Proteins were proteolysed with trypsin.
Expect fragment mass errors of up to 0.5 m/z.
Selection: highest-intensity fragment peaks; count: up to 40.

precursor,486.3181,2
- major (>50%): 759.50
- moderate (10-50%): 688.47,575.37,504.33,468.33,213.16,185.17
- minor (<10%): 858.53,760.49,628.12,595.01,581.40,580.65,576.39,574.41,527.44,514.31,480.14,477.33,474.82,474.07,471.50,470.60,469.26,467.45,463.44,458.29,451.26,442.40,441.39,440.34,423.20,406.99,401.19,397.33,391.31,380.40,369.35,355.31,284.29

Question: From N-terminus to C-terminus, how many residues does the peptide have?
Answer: A total of 9 residues.

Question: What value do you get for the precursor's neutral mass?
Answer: First m/z − 1.00728, then × 2: 970.622 Da.

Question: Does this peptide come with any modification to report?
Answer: No, there is none to report.

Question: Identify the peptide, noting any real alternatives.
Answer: {"LVAIALPFK": "99%"}

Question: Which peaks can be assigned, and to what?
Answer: y3 (391.31) | y4 (504.33) | y5 (575.37) | y6 (688.47) | y7 (759.50) | y7++ (380.40) | b2 (213.16) | b3 (284.29) | b4 (397.33) | b5 (468.33) | b6 (581.40) | a2 (185.17) | a4 (369.35) | precursor-H2O++ (477.33) | b5 isotope (469.26) | y5 isotope (576.39) | y7 isotope (760.49)

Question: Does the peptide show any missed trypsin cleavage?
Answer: No.

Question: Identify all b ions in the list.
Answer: b2, b3, b4, b5 and b6.